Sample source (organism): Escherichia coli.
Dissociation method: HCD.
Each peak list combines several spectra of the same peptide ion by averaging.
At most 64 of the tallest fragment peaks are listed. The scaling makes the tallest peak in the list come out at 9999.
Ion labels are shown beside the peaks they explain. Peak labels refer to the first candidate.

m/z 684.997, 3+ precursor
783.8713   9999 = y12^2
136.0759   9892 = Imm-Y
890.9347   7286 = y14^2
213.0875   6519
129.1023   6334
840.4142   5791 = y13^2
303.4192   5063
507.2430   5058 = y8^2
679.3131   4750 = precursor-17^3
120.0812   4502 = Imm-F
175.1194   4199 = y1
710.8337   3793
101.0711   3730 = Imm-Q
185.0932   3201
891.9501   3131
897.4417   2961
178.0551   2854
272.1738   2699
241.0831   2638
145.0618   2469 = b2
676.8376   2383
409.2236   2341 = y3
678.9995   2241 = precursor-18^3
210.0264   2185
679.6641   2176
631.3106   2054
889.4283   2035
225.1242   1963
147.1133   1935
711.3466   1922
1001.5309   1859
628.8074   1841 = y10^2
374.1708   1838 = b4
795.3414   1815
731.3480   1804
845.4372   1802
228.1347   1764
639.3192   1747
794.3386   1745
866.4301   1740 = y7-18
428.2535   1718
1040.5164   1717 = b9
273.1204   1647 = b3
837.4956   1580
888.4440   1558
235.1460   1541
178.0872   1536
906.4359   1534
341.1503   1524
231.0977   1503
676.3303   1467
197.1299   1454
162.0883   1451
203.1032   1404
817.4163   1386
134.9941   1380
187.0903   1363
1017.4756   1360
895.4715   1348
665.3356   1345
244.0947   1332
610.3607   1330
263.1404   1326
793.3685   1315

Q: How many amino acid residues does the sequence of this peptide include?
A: 17 residues in total.

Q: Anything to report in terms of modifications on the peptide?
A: No, nothing to report.

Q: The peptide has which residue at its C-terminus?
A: Arginine (R).

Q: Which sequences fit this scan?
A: {"SGQTLFYKDEGFRDAYR": "high"}

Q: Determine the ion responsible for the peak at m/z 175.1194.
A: m/z 175.1194 corresponds to y1, i.e. the last residue (R), charge 1+.

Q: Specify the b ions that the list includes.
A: b2, b3, b4 and b9.